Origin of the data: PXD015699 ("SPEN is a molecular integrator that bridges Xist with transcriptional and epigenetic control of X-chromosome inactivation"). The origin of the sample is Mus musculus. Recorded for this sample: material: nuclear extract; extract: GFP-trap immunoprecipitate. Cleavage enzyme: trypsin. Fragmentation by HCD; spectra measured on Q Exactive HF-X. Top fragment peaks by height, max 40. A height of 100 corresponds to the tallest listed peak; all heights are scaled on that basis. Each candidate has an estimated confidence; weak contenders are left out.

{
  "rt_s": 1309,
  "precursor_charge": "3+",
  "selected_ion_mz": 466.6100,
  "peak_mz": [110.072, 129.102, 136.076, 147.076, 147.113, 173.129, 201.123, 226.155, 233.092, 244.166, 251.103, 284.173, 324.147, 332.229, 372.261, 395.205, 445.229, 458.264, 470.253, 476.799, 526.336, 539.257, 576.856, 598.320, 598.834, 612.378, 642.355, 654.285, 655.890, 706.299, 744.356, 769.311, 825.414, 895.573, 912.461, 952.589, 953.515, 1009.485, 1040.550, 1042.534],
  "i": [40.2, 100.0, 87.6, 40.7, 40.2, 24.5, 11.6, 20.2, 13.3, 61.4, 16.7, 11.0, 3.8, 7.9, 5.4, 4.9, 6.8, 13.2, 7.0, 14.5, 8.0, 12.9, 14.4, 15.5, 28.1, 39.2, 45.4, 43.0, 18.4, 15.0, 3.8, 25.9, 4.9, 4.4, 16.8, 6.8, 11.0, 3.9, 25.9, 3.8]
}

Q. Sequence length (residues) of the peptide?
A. 15 residues long.

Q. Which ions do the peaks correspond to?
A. y1 +K (147.113); y3 +GK (332.229); y9 (895.573); y10 +G (952.589); y10²⁺ (476.799); y11²⁺ +V (526.336); y12²⁺ +T (576.856); y13²⁺ +A (612.378); y14²⁺ +S (655.890); y1-H2O (129.102); a2 (147.076)

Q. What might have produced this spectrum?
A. {"SSATVGPKAPAVGKK": "very strong"}

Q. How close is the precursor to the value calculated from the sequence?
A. m/z (calc) = 466.6085; error = +3.1 ppm.